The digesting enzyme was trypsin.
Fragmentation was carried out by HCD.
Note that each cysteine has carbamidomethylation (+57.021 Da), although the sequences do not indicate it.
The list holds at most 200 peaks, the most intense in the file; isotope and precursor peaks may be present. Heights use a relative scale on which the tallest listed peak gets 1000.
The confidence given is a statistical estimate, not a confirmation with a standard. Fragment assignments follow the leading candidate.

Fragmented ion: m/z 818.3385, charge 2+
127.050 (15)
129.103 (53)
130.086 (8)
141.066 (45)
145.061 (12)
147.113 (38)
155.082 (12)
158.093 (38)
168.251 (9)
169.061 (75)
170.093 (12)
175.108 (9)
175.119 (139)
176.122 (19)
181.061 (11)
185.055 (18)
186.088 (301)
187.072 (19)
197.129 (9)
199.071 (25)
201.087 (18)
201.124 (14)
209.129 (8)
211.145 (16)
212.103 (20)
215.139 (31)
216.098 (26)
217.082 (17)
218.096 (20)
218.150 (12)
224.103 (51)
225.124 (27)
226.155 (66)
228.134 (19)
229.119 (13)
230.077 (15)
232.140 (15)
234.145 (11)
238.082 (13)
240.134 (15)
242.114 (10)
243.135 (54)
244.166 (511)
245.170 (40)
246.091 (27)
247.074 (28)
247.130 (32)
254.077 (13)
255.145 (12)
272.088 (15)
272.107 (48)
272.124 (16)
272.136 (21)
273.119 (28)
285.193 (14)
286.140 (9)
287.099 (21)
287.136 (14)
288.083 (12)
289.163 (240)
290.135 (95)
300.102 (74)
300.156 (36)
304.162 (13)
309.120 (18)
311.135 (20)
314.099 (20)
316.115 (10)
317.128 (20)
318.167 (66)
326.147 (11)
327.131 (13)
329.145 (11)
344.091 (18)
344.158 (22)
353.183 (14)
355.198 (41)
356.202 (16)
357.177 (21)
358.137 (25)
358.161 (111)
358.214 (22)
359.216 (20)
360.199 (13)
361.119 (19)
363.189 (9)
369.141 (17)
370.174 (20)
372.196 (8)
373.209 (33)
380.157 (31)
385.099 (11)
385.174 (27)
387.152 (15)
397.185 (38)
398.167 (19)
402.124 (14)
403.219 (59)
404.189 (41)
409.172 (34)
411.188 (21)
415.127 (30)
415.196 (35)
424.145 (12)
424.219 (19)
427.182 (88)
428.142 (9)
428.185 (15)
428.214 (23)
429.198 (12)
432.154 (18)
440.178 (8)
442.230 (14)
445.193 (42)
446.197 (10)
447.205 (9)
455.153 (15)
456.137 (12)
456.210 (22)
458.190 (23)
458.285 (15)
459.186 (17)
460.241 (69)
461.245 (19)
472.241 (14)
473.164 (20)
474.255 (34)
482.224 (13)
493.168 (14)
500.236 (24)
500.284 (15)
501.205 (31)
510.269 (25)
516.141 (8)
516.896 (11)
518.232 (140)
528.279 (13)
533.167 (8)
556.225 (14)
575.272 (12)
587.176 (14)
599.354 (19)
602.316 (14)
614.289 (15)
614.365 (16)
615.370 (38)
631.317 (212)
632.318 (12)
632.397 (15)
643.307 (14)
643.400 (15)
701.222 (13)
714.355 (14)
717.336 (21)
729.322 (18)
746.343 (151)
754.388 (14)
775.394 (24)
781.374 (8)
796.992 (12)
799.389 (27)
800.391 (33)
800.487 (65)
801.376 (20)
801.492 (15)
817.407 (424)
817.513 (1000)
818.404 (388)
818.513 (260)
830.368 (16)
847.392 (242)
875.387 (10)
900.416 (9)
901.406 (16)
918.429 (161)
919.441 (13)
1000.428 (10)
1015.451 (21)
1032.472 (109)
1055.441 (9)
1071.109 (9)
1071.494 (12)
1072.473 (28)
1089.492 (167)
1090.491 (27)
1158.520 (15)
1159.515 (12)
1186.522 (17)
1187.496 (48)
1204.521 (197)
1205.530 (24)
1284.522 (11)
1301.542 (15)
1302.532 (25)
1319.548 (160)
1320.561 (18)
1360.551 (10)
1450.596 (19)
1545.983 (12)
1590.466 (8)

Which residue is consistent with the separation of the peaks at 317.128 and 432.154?
Here the gap is 115.026, a match for aspartate (D) with its residue mass of 115.027.

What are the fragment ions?
- 175.119: y1
- 289.163: y2
- 404.189: y3
- 518.232: y4
- 631.317: y5
- 746.343: y6
- 847.392: y7
- 918.429: y8
- 1032.472: y9
- 1089.492: y10
- 1204.521: y11
- 1319.548: y12
- 1450.596: y13
- 186.088: b2
- 317.128: b3
- 432.154: b4
- 272.136: y2-NH3
- 501.205: y4-NH3
- 614.289: y5-NH3
- 729.322: y6-NH3
- 830.368: y7-NH3
- 415.196: y7-H2O++
- 900.416: y8-H2O
- 901.406: y8-NH3
- 1015.451: y9-NH3
- 1072.473: y10-NH3
- 1187.496: y11-NH3
- 1301.542: y12-H2O
- 1302.532: y12-NH3
- 169.061: b2-NH3
- 300.102: b3-NH3
- 415.127: b4-NH3
- 587.176: b6-NH3
- 701.222: b7-NH3
- 158.093: a2
- 199.071: internal-TD-H2O
- 201.124: internal-DI-CO
- 217.082: internal-TD
- 218.096: internal-NM-CO
- 228.134: internal-IN
- 229.119: internal-DI
- 230.077: internal-ND
- 246.091: internal-NM
- 247.074: internal-MD
- 287.099: internal-N(+0.98)GN
- 287.136: internal-NAT
- 288.083: internal-DN(+0.98)G
- 344.158: internal-GNAT
- 358.137: internal-N(+0.98)GNA
- 361.119: internal-NMD
- 402.124: internal-DN(+0.98)GN
- 458.190: internal-DIND
- 176.122: y1 M+1
- 632.318: y5 M+1
- 1090.491: y10 M+1
- 1205.530: y11 M+1
- 1320.561: y12 M+1

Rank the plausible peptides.
1. ANMDN(+0.98)GNATDINDNR: 0.99

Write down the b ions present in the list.
b2, b3 and b4.

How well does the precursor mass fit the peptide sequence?
Theoretical m/z 818.3368; mass error +2.1 ppm.